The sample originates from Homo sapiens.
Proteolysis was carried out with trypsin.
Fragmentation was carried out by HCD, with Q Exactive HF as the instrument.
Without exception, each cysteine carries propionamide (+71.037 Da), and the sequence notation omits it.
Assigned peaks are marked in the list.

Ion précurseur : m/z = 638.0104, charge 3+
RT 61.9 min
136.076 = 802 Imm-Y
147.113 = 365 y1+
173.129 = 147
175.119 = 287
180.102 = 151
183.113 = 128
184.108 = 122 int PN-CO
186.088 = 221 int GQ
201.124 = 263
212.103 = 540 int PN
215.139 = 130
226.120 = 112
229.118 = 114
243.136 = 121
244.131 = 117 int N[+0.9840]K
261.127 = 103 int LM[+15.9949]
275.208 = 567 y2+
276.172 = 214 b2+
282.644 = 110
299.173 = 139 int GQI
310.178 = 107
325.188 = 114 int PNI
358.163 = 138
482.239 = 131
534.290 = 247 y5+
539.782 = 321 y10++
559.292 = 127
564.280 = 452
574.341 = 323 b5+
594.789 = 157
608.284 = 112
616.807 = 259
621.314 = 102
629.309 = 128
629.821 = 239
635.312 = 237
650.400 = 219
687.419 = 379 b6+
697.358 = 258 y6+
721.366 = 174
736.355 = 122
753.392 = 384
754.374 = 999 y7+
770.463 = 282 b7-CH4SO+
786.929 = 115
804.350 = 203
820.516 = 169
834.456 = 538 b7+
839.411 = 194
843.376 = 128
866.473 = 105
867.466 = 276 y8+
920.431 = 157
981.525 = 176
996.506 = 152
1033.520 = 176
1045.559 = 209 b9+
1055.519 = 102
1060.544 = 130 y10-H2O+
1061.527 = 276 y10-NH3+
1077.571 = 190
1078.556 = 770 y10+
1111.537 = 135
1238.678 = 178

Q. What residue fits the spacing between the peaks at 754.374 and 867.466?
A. Between the peaks lies a gap of 113.092, matching leucine or isoleucine (L/I), for which the residue mass is 113.084.

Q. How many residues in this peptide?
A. Number of residues: 17.

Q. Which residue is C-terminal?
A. K, lysine.

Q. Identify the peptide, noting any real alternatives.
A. FKGQILM[+15.9949]PNIGYGSN[+0.9840]KK
Conf.: high, 98%

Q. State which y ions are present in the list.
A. y1, y2, y5, y6, y7, y8 and y10.